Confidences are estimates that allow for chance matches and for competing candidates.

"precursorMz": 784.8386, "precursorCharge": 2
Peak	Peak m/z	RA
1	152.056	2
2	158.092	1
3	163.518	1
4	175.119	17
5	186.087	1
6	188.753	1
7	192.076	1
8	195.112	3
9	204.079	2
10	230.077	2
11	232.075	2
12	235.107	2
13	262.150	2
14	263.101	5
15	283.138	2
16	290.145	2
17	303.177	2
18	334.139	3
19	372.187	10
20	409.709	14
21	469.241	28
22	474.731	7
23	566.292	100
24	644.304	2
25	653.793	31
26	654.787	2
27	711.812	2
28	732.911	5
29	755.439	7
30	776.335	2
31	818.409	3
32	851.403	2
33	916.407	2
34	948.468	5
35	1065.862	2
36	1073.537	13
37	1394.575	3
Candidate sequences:
1. FDAC[+57.0215]AADTEAARDR	90%
Modified residues: carbamidomethylation on C4
Precursor error: -3.7 ppm
Intensity explained: 27%
Bonds covered: 5 of 13
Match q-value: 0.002
Organism: Ruegeria pomeroyi
Order taken from the database: F1-D2, C4-D7, T8-R12
Ion assignments: 158.09 y1-NH3 | 175.12 y1 | 235.11 a2 | 263.10 b2 | 290.15 y2 | 334.14 b3 | 409.71 y7(2+) | 653.79 y12(2+) | 818.41 y7 | 916.41 y8-NH3

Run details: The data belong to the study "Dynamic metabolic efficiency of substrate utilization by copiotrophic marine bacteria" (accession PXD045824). The study's record names Alteromonas macleodii and Ruegeria pomeroyi DSS-3. Conditions of this sample: strain: DSS-3; material: cells; medium: acetate. The peptides come from proteins digested with trypsin. Mass spectrometer: Orbitrap Fusion.